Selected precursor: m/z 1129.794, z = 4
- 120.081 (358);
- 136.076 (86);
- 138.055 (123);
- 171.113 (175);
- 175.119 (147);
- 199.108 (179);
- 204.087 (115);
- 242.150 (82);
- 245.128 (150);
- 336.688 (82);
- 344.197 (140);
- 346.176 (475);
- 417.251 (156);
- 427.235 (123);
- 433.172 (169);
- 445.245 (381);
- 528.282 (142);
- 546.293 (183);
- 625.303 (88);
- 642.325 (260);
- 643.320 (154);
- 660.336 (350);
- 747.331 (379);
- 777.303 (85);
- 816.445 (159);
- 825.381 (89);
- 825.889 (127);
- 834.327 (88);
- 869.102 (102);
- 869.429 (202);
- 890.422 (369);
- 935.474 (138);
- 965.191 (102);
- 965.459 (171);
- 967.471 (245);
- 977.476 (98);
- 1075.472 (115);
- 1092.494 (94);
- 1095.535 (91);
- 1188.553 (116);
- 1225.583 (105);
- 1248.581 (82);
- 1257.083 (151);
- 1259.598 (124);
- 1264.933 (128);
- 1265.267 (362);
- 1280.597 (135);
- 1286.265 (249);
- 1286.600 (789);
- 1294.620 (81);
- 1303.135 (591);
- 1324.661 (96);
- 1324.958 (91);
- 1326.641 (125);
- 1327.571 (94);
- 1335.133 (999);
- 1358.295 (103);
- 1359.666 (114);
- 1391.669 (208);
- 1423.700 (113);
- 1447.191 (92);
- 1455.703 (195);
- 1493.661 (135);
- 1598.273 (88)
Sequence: TPFVTNPGYDTENGIQLPGTSHQQPSVGQQM[+15.9949]IFEEHGFRR - 80%; or PTFVTNPGYDTENGIQLPGTSHQQPSVGQQM[+15.9949]IFEEHGFRR - 10%
The peaks leave doubt about the order of one residue pair.
Observed mass: 4515.147 Da
Fragment matches, taking the likeliest candidate: 120.081 is Imm-F, 136.076 is Imm-Y, 171.113 is a2, 175.119 is y1, 199.108 is b2, 242.150 is IQ internal, 245.128 is PF internal, 336.688 is y5^2+, 344.197 is PFV internal, 346.176 is b3, 417.251 is a4, 427.235 is b4-H2O, 433.172 is PGYD internal, 445.245 is b4, 528.282 is b5-H2O, 546.293 is b5, 642.325 is b6-H2O, 660.336 is b6, 825.889 is y13^2+, 890.422 is y23^3+, 935.474 is y16-CH4SO^2+, 967.471 is y16^2+, 977.476 is b9, 1075.472 is b10-NH3, 1092.494 is b10, 1095.535 is y18^2+, 1286.265 is y34^3+, 1286.600 is y22^2+, 1303.135 is y23-CH4SO^2+, 1335.133 is y23^2+, 1391.669 is y24^2+, 1423.700 is y25-CH4SO^2+, 1447.191 is y25-NH3^2+, 1455.703 is y25^2+, 1493.661 is b14

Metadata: Single run from the rat cardiomyoblast cell line H9c2, labelled GA. Enzyme: trypsin. Fragmentation: HCD.